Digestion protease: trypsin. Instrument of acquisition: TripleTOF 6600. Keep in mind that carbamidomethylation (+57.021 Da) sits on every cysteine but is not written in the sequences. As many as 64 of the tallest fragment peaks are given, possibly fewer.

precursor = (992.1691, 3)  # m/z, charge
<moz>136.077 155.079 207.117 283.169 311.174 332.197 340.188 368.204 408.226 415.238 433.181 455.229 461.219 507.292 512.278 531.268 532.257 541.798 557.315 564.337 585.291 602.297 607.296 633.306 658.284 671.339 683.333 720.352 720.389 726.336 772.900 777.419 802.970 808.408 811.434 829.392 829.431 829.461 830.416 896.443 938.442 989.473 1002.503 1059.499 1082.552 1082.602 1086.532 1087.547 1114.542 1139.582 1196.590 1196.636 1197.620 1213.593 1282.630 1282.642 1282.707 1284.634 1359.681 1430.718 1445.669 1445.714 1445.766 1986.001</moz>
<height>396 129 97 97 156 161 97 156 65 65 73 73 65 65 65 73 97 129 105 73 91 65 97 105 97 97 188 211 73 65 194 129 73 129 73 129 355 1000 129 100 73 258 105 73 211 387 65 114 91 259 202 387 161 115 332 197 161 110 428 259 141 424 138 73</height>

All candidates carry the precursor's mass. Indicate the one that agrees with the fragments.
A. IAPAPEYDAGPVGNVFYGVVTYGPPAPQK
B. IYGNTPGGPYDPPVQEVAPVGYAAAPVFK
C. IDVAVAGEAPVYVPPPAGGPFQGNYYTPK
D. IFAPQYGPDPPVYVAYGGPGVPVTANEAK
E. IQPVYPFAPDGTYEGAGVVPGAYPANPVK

Choose D, IFAPQYGPDPPVYVAYGGPGVPVTANEAK. In terms of matched b and y ions, the counts are 1 for A, 1 for B, 2 for C, 21 for D and 1 for E.

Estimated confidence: almost certain, 99%
Assignments:
136.077 immonium Y
155.079 internal-GP
311.174 internal-GPGV
332.197 b3
415.238 y8 2+
461.219 y4
532.257 y5
541.798 y11 2+
557.315 b5
633.306 y6
658.284 internal-PQYGPD
671.339 y14-H2O 2+
720.389 b6
777.419 b7
811.434 y8-H2O
829.431 y8
896.443 y18 2+
989.473 b9
1082.602 y11
1086.532 b10
1139.582 y12
1196.636 y13
1197.620 y13 M+1
1282.642 b12
1359.681 y14
1430.718 y15
1445.714 b13
1986.001 y20